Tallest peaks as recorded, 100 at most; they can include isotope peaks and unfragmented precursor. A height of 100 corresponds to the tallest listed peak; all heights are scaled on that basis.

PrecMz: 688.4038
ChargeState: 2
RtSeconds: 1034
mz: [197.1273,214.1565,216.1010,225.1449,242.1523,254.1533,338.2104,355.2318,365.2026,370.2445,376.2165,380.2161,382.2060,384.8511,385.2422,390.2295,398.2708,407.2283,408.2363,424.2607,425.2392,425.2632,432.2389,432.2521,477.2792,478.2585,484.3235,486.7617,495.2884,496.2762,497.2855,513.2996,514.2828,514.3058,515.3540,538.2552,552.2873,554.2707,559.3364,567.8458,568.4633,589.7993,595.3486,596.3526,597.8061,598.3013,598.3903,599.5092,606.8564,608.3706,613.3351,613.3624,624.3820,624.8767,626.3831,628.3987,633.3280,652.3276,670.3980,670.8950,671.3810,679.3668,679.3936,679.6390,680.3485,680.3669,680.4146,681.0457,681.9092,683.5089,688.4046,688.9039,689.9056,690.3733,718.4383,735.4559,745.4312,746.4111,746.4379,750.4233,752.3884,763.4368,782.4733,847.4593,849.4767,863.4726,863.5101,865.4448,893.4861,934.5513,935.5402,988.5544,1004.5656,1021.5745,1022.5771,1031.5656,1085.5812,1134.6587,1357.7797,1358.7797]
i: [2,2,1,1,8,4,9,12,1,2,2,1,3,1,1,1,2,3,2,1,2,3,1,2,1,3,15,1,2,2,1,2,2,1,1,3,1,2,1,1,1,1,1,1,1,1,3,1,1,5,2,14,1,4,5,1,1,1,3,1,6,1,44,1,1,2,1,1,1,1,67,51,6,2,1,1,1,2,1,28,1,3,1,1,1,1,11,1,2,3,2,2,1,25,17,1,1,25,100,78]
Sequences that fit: {"QLLSALHEPIVR": "99%"}
Modifications: none
Mass error: -3.8 ppm
Share of listed intensity explained: 57%
Bonds covered: 8 of 11
From protein: Major facilitator superfamily MFS_1 (Amuc_1424, B2UKX3)
Order taken from the database: P9-R12
Ion assignments: a2 214.1565, b2 242.1523, b3-NH3 338.2104, b3 355.2318, y3-NH3 370.2445, internal LLSA 385.2422, b4-H2O 424.2607, b4-NH3 425.2392, y7++ 432.2521, y4 484.3235, b9-NH3++ 486.7617, b5-H2O 495.2884, b5-NH3 496.2762, b5 513.2996, b5 iso1 514.3058, y5-H2O 595.3486, a6 598.3903, b6-H2O 608.3706, y5 613.3624, y11++ 624.3820, b6 626.3831, p-H2O++ 679.3936, p++ 688.4046, p++ iso1 688.9039, b7-H2O 745.4312, b7-NH3 746.4111, b7-H2O iso1 746.4379, y6 750.4233, b7 763.4368, y7 863.5101, y8 934.5513, y9-NH3 1004.5656, y9 1021.5745, y9 iso1 1022.5771, b10-NH3 1085.5812, y10 1134.6587

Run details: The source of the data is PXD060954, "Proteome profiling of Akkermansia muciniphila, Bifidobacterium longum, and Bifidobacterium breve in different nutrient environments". The material is from Akkermansia muciniphila ATCC BAA-835. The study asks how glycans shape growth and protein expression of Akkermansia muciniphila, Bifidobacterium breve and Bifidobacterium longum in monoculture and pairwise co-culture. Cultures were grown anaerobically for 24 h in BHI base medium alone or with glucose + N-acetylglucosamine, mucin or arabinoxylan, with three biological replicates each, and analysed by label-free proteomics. The sample: strain: ATCC BAA-835; treatment: monoculture; medium: BHI base medium; material: cell pellet; time: 24 h. Digestion protease: trypsin. The peptides were measured on timsTOF Pro.